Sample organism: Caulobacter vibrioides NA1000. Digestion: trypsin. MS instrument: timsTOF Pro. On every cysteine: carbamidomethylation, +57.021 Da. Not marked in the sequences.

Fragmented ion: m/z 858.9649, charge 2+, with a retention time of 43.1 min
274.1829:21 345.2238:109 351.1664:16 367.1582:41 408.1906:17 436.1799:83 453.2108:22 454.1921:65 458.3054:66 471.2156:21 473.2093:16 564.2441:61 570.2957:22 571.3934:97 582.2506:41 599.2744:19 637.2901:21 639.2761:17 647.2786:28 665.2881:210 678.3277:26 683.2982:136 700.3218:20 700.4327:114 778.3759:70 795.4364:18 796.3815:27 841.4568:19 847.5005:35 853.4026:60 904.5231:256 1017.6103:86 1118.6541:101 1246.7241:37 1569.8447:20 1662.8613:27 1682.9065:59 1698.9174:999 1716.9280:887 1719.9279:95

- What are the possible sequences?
  - QPTGSQTLGFELLAVR [99%]

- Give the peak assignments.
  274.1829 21 y2
345.2238 109 y3
351.1664 16 none
367.1582 41 b4-NH3
408.1906 17 none
436.1799 83 none
453.2108 22 b5-H2O
454.1921 65 b5-NH3
458.3054 66 y4
471.2156 21 b5
473.2093 16 none
564.2441 61 none
570.2957 22 none
571.3934 97 y5
582.2506 41 b6-NH3
599.2744 19 b6
637.2901 21 none
639.2761 17 none
647.2786 28 none
665.2881 210 none
678.3277 26 none
683.2982 136 b7-NH3
700.3218 20 b7
700.4327 114 y6
778.3759 70 none
795.4364 18 none
796.3815 27 b8-NH3
841.4568 19 none
847.5005 35 y7
853.4026 60 b9-NH3
904.5231 256 y8
1017.6103 86 y9
1118.6541 101 y10
1246.7241 37 y11
1569.8447 20 none
1662.8613 27 none
1682.9065 59 none
1698.9174 999 none
1716.9280 887 precursor
1719.9279 95 none

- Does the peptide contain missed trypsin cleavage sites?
  No, none.

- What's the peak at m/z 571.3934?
  Peak m/z 571.3934 -> y5: the last 5 residues (LLAVR), charge 1+.

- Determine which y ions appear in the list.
  y2, y3, y4, y5, y6, y7, y8, y9, y10 and y11.